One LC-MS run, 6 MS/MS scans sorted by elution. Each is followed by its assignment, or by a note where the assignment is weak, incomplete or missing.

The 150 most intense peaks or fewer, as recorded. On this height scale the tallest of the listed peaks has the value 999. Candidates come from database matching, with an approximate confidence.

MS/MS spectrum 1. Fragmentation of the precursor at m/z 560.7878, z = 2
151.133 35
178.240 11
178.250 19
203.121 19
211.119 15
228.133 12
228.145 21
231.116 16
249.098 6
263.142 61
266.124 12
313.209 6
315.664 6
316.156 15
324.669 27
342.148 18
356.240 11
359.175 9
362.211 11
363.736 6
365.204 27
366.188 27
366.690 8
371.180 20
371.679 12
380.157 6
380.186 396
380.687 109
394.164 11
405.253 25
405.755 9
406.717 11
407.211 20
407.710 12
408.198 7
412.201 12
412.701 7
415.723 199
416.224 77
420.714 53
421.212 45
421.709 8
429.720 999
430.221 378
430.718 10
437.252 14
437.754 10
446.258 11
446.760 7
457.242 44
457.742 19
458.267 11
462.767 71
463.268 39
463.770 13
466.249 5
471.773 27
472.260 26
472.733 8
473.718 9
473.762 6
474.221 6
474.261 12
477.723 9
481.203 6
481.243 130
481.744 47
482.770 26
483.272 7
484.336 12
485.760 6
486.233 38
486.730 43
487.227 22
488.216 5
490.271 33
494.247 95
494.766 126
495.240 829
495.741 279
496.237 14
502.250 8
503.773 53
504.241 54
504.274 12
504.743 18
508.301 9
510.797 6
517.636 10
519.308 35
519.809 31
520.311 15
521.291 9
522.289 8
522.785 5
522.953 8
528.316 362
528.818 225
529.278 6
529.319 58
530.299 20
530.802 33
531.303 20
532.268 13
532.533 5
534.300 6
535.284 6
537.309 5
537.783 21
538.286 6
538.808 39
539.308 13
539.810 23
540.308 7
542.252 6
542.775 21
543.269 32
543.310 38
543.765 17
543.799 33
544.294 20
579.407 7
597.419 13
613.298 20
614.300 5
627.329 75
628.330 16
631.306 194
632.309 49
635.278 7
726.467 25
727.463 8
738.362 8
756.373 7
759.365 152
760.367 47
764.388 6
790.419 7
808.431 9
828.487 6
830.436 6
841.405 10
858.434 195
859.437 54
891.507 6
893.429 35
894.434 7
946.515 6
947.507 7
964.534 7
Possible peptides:
1. ARHEHQVML (almost certain, 99%)
Modifications: none | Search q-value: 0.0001 | Order taken from the database: A1-R2
Labelled peaks: 203.12 VM-28 internal, 211.12 b2-17, 228.13 QV internal, 228.15 b2, 231.12 VM internal, 263.14 y2, 266.12 HQ internal, 316.16 b5^2+, 359.18 QVM internal, 362.21 y3, 365.20 b3, 371.18 b6-18^2+, 371.68 b6-18^2+ isotope, 380.19 b6^2+, 380.69 b6^2+ isotope, 420.71 b7-18^2+, 429.72 b7^2+, 430.22 b7^2+ isotope, 466.25 a4, 472.26 y4-18, 486.23 b8-18^2+, 486.73 b8-17^2+, 487.23 b8-17^2+ isotope, 490.27 y4, 494.25 b4, 495.24 b8^2+, 495.74 b8^2+ isotope, 496.24 HQVM internal, 613.30 b5-18, 614.30 b5-18 isotope, 627.33 y5, 628.33 y5 isotope, 631.31 b5, 632.31 b5 isotope, 738.36 y6-18, 756.37 y6, 759.37 b6, 760.37 b6 isotope, 830.44 a7, 841.41 b7-17, 858.43 b7, 859.44 b7 isotope, 893.43 y7, 894.43 y7 isotope

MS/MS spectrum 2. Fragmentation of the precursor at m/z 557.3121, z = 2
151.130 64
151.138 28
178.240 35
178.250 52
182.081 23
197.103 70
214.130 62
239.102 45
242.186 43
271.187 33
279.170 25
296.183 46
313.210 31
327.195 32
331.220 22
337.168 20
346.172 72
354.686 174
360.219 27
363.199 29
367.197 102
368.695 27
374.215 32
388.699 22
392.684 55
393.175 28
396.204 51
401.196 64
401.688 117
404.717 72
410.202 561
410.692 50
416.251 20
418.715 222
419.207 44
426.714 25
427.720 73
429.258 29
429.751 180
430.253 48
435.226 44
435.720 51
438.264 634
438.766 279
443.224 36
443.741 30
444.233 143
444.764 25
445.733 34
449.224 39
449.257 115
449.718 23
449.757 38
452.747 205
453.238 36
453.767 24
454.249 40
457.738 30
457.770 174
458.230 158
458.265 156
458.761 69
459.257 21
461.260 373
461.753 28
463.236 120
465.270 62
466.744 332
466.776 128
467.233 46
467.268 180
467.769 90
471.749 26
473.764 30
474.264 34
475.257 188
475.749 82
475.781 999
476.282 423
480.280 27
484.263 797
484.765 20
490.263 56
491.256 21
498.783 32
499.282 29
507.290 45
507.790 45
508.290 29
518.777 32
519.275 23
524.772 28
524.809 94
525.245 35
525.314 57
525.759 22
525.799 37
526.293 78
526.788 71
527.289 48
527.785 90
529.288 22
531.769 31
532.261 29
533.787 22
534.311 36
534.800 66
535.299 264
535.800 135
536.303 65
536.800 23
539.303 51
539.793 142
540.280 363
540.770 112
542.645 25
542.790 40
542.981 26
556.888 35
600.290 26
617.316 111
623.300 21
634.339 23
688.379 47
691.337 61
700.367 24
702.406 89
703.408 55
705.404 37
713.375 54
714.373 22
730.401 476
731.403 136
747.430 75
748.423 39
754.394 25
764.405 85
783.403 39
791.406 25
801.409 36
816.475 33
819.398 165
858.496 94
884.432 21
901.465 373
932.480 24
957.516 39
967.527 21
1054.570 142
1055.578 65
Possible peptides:
1. RRTGYLKGY (almost certain, 99%)
Modifications: none | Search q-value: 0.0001 | Order taken from the database: G4-Y5
Labelled peaks: 182.08 y1, 239.10 y2, 296.18 b2-17, 313.21 b2, 367.20 y3, 374.22 b6^2+, 429.26 b7-18^2+, 429.75 b7-17^2+, 430.25 b7-17^2+ isotope, 435.23 TGYL internal, 438.26 b7^2+, 438.77 b7^2+ isotope, 454.25 b4-17, 457.77 b8-18^2+, 458.27 b8-17^2+, 466.78 b8^2+, 480.28 y4, 617.32 b5-17, 634.34 b5, 700.37 y6, 730.40 b6-17, 731.40 b6-17 isotope, 747.43 b6, 783.40 y7-18, 801.41 y7, 858.50 b7-17, 957.52 y8

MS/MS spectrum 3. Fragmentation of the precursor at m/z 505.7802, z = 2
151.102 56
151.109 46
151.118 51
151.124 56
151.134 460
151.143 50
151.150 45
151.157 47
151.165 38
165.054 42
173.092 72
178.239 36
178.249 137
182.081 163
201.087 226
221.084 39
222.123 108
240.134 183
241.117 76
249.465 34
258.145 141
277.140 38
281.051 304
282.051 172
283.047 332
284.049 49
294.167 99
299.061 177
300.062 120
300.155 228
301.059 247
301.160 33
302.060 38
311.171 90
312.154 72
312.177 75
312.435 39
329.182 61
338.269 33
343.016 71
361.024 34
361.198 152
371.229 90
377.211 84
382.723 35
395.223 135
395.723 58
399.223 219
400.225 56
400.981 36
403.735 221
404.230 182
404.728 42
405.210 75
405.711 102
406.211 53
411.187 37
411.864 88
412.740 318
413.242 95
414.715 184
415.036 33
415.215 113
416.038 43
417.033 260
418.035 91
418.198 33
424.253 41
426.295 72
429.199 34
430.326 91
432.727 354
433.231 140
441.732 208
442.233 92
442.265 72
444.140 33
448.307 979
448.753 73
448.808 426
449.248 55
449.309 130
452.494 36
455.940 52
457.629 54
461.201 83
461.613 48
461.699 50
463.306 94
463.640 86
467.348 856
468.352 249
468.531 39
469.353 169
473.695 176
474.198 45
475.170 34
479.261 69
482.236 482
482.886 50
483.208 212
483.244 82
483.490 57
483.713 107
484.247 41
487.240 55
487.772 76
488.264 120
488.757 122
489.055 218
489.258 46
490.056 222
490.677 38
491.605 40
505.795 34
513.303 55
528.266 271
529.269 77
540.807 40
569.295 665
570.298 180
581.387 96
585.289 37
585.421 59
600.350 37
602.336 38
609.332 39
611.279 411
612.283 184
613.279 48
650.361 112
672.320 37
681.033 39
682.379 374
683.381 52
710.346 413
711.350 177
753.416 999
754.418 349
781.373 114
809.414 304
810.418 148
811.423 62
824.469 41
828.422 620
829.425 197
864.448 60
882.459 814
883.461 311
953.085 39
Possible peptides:
1. KEALAHRW (almost certain, 99%)
Modifications: none | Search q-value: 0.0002 | Order taken from the database: none
Labelled peaks: 240.13 b2-18, 241.12 b2-17, 258.15 b2, 311.17 b3-18, 312.15 b3-17, 329.18 b3, 361.20 y2, 377.21 y6^2+, 395.22 b7-17^2+, 395.72 b7-17^2+ isotope, 403.74 b7^2+, 424.25 b4-18, 432.73 y7-18^2+, 433.23 y7-18^2+ isotope, 441.73 y7^2+, 442.23 y7^2+ isotope, 442.27 b4, 513.30 b5, 569.30 y4, 570.30 y4 isotope, 650.36 b6, 682.38 y5, 683.38 y5 isotope, 753.42 y6, 754.42 y6 isotope, 864.45 y7-18, 882.46 y7, 883.46 y7 isotope
Probable second peptide in the scan: AEVVEGSRY/2 at m/z 505.25, with 182.08 y1, 201.09 b2, 300.16 b3, 399.22 b4, 482.24 y4, 528.27 b5, 585.29 b6, 611.28 y5, 672.32 b7, 710.35 y6, 809.41 y7, 828.42 b8

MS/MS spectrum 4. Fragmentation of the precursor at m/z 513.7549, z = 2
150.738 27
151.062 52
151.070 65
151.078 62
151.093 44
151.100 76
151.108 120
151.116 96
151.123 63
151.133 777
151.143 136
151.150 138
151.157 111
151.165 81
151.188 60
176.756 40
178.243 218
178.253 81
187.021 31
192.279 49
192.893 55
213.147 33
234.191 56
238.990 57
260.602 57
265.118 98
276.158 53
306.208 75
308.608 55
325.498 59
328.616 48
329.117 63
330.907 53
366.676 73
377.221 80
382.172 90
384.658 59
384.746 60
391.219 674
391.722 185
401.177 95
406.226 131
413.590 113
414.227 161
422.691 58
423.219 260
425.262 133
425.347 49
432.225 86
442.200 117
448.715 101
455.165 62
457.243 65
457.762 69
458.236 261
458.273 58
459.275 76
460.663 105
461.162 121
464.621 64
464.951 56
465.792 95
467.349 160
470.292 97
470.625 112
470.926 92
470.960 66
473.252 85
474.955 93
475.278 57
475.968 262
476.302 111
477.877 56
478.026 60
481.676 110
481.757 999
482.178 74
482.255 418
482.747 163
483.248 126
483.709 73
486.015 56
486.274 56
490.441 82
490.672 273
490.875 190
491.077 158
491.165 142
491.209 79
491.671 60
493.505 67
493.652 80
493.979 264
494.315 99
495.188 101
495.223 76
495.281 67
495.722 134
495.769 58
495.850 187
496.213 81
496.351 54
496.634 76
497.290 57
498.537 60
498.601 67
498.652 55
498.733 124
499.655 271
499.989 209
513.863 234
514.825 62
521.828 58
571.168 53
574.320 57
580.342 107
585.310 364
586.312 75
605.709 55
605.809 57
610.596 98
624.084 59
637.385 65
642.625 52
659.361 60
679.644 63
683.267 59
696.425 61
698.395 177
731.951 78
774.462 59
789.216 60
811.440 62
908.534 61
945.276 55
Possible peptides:
1. GRKGADIM[Oxidation]Y (highly likely, 90%)
Modifications: oxidation on M8 | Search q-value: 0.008 | Order taken from the database: G1-D6
Labelled peaks: 265.12 y2-64, 329.12 y2, 423.22 b8^2+, 442.20 y3, 481.76 precursor-64^2+, 482.26 precursor-64^2+ isotope, 585.31 b6, 586.31 b6 isotope, 698.40 b7

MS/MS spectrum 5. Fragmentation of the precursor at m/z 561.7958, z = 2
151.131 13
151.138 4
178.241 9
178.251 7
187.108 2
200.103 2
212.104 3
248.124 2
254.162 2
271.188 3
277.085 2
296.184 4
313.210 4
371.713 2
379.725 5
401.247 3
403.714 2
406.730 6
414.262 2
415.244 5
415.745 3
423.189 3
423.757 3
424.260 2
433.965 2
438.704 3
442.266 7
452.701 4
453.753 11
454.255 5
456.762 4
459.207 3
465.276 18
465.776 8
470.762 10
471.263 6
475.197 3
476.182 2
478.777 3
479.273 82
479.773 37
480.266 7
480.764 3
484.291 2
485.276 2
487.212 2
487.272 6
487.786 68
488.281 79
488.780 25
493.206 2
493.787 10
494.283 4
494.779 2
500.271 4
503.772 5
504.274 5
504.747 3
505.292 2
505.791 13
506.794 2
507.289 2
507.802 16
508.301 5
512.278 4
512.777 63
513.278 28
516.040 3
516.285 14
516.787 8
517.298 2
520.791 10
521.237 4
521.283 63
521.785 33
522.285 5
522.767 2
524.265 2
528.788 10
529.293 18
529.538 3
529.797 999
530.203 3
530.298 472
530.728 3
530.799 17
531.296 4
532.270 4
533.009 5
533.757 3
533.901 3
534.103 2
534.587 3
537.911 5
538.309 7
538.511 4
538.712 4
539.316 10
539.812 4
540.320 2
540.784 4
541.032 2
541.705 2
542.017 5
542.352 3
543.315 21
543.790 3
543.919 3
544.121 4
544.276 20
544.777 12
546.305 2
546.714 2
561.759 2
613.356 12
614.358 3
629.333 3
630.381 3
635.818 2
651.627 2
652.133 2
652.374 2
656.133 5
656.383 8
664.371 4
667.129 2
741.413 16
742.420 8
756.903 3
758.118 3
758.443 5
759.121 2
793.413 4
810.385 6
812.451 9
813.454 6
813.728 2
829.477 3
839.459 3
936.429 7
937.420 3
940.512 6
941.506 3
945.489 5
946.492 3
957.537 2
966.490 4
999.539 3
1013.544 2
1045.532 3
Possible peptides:
1. RRFGIQAQM[Oxidation] (about even, 60%)
Labelled peaks: 277.09 y2-17, 296.18 b2-17, 313.21 b2, 379.73 b6^2+, 406.73 b7-17^2+, 415.24 b7^2+, 415.75 b7^2+ isotope, 442.27 b3-18, 470.76 b8-17^2+, 471.26 b8-17^2+ isotope, 475.20 y4-18, 476.18 y4-17, 479.27 b8^2+, 479.77 b8^2+ isotope, 493.21 y4, 500.27 b4-17, 517.30 b4, 529.80 precursor-64^2+, 530.30 precursor-64^2+ isotope, 530.80 precursor-64^2+ 2nd isotope, 531.30 precursor-64^2+ 3rd isotope, 613.36 b5-17, 614.36 b5-17 isotope, 630.38 b5, 741.41 b6-17, 742.42 b6-17 isotope, 758.44 b6, 810.39 y7, 812.45 b7-17, 813.45 b7-17 isotope, 829.48 b7, 940.51 b8-17, 957.54 b8, 966.49 y8

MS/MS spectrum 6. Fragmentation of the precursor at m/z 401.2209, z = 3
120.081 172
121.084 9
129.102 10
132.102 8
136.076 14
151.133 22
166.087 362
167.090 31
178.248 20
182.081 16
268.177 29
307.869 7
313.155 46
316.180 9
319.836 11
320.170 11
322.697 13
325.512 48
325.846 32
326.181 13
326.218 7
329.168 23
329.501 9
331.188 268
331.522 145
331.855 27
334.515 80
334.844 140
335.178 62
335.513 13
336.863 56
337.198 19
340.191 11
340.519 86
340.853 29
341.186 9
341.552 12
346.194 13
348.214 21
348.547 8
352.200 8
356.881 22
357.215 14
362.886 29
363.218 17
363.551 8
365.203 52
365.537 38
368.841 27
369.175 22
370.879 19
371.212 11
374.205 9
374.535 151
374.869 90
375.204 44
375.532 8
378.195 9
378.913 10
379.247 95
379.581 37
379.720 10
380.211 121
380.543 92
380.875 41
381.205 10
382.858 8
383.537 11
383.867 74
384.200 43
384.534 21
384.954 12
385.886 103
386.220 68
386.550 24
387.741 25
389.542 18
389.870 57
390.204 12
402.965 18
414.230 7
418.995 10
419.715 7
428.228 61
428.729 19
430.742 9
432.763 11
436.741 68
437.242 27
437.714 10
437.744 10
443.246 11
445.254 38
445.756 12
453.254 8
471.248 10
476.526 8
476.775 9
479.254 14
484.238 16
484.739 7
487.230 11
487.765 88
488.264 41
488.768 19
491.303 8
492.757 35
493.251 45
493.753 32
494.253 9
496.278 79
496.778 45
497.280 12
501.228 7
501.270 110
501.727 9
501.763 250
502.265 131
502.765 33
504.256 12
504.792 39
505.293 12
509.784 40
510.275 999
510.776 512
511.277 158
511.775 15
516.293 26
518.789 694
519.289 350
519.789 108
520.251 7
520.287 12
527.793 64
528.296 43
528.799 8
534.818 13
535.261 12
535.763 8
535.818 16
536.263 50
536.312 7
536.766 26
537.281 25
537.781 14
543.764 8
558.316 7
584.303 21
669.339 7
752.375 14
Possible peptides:
1. KRFTKNNFF (highly likely, 90%)
Modifications: none | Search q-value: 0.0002 | Order taken from the database: R2-T4, K5-N7
Labelled peaks: 120.08 Imm-F, 121.08 Imm-F isotope, 166.09 y1, 167.09 y1 isotope, 268.18 b2-17, 313.16 y2, 322.70 b5-17^2+, 379.72 b6-17^2+, 436.74 b7-17^2+, 437.24 b7-17^2+ isotope, 437.74 b7-17^2+ 2nd isotope, 445.25 b7^2+, 445.76 b7^2+ isotope, 504.26 KNNF internal, 509.78 b8-18^2+, 510.28 b8-17^2+, 510.78 b8-17^2+ isotope, 511.28 b8-17^2+ 2nd isotope, 511.78 b8-17^2+ 3rd isotope, 516.29 b4-17, 518.79 b8^2+, 519.29 b8^2+ isotope, 519.79 b8^2+ 2nd isotope, 520.29 b8^2+ 3rd isotope, 537.28 y8^2+, 537.78 y8^2+ isotope, 669.34 y5, 752.38 y6-18

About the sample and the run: Derived from Homo sapiens. The sample: material: CD34-enriched hematopoietic progenitor cells from mobilized blood; clinical group: benign (no hematological malignancy); extract: HLA class I peptides (W6/32 immunoaffinity); method: nano-LC-MS/MS, Orbitrap Fusion Lumos, CID, positive. The peptides were analyzed without enzymatic digestion. The fragments were produced by CID.